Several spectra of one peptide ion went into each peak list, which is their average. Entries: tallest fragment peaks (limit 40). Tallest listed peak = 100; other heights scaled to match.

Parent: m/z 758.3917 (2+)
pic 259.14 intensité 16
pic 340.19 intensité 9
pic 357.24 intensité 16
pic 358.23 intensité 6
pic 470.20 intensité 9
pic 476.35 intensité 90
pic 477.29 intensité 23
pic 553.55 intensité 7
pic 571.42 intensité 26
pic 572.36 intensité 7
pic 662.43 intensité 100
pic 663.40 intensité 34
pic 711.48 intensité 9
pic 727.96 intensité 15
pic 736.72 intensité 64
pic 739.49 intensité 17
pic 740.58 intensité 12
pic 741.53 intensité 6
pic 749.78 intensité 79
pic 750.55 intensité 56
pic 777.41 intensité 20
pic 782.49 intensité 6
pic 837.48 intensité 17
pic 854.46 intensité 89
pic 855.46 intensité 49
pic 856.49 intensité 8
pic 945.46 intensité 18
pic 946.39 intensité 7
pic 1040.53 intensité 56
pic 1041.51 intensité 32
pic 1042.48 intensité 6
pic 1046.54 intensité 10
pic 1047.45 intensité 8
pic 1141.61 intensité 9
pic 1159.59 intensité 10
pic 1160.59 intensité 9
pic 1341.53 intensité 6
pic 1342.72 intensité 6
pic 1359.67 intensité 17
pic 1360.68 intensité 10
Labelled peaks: 259.14 y2-NH3; 340.19 b3-NH3; 357.24 b3; 470.20 b4; 476.35 y4; 477.29 y4 13C; 571.42 b5; 572.36 b5 13C; 662.43 y6; 663.40 y6 13C; 711.48 a7; 739.49 b7; 749.78 precursor-H2O^2; 777.41 y7; 837.48 b8-NH3; 854.46 b8; 855.46 b8 13C; 945.46 y9; 946.39 y9 13C; 1040.53 b10; 1041.51 b10 13C; 1046.54 y10; 1047.45 y10 13C; 1141.61 b11; 1159.59 y11; 1160.59 y11 13C; 1342.72 y13-NH3; 1359.67 y13; 1360.68 y13 13C
Leading candidate: RAEITPAN[Deamidated]ADTVTR (secure, 99%)
Molecular formula: C62H106N20O24
Monoisotopic mass: 1514.7689 Da
Intensity explained: 81%
Backbone bonds with an ion: 8 of 13
Protein: 2,3,4,5-tetrahydropyridine-2,6-dicarboxylate N-succinyltransferase (dapD, P0A9D8)
Protein positions: 15-28

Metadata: Taxon: Escherichia coli. Fragmentation by HCD. Fragment m/z values are accurate only to about 0.5.